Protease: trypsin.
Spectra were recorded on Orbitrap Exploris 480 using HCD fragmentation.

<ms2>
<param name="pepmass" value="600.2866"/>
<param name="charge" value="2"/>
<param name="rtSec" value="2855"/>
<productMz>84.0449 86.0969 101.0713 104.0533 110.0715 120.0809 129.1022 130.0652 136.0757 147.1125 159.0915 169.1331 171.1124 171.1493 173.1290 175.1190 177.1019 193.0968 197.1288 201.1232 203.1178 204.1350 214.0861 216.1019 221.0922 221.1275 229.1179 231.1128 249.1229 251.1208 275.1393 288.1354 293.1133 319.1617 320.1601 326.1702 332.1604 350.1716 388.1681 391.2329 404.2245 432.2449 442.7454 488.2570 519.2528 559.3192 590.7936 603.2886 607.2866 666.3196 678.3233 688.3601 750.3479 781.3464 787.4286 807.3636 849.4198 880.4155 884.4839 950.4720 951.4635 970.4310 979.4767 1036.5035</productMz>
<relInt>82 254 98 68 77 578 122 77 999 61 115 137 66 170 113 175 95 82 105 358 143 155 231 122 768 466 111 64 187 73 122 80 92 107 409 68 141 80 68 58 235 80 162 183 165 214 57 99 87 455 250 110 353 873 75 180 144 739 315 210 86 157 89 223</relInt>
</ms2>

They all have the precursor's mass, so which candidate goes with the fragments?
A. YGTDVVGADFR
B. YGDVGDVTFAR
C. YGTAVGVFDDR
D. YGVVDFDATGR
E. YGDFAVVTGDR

Answer: D
Ion matches (b and y): 4 for A, 5 for B, 4 for C, 10 for D and 4 for E.

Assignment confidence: 99%
Assigned peaks:
120.08: Imm-F
136.08: Imm-Y
175.12: y(1)
193.10: a(2)
221.09: b(2)
251.12: y(5)-H2O++
320.16: b(3)
404.22: y(4)
519.25: y(5)
666.32: y(6)
781.35: y(7)
880.42: y(8)
979.48: y(9)
1036.50: y(10)
Another precursor seems to contribute: DLYEAMETAR/2 at m/z 599.77, with b(2) 229.12, y(5) 607.29, y(6) 678.32, y(7) 807.36, y(8) 970.43